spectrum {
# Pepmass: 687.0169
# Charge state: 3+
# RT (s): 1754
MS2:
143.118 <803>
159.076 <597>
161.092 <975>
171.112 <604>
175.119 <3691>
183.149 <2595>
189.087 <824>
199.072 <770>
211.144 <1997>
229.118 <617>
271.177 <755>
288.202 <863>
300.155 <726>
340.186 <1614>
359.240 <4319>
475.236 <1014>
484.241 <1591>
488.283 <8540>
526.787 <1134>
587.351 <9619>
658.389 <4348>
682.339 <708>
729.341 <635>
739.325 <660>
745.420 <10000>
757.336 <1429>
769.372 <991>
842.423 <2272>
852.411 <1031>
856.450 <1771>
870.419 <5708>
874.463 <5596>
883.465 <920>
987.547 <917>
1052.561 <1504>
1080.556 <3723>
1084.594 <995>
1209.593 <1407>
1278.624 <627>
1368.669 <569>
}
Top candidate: no confident match

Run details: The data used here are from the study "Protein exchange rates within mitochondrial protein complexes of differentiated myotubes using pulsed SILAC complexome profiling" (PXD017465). The sample material stems from Mus musculus. Experimental condition: strain: C2C12; material: differentiated myotubes, mitochondrial fraction; treatment: pulsed SILAC heavy arginine and lysine; time: 7 hours labelling. The peptides come from proteins digested with trypsin. Acquisition details: instrument Q Exactive, fragmentation HCD.